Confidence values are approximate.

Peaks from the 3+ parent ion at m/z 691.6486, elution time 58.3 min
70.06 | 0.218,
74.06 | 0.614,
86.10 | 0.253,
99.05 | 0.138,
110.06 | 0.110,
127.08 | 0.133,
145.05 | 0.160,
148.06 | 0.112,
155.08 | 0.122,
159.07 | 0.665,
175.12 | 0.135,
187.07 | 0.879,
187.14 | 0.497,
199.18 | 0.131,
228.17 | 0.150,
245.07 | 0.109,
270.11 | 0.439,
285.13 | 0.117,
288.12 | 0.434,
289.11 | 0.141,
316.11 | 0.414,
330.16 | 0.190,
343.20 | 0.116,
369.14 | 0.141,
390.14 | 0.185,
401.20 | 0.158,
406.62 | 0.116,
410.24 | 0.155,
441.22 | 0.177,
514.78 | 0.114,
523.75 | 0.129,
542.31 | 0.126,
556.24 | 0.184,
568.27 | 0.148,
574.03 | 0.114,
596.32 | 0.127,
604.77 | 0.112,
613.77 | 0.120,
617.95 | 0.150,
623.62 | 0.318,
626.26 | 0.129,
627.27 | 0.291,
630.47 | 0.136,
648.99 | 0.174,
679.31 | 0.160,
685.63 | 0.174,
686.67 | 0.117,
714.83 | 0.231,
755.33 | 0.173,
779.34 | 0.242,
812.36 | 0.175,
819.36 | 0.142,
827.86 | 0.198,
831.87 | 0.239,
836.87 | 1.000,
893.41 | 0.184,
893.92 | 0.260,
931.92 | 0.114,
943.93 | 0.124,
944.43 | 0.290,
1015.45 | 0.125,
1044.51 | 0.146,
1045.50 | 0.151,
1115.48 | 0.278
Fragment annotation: 74.06 = immonium T; 86.10 = immonium L/I; 159.07 = a2; 175.12 = y1; 187.07 = b2; 245.07 = internal-DE; 270.11 = b3-H2O; 288.12 = b3; 316.11 = internal-DEA; 330.16 = internal-TID; 401.20 = b4; 441.22 = y3; 556.24 = y4; 613.77 = y10-H2O 2+; 627.27 = y5; 679.31 = y11 2+; 685.63 = prec-H2O 3+; 714.83 = y12 2+; 755.33 = y6; 779.34 = y13 2+; 827.86 = y14-H2O 2+; 836.87 = y14 2+; 893.41 = y15 2+; 893.92 = y15 2+ isotope; 943.93 = y16 2+; 1115.48 = y9
Top hit: DATIDEAIETC(cam)VQADHER, 0.99
Mods: carbamidomethylation on C11; Elemental formula: C83H133N25O35S; Theoretical neutral mass: 2071.9117 Da; Mass error: +5.9 ppm; Matched intensity: 57%; Cleavages seen: 12 of 17; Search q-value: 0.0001; Neutral mass: 2071.924 Da; Order not shown by the fragments: D1-A2, I8-E9, T10-V12, H16-E17

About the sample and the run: The sample was obtained from Haloferax mediterranei ATCC 33500. Sample details: strain: R-4 (ATCC 33500); material: membrane fraction (detergent micelles); genotype: wild type; treatment: anaerobic with 50 mM nitrate (denitrifying); time: 6 days anaerobic incubation; medium: 20% salt water with 0.5% yeast extract; extract: Triton X-100 solubilised membrane proteins; method: reversed-phase peptide LC, positive ESI QTOF, Auto MS/MS. The protease used was trypsin. Fragmentation was done with CID.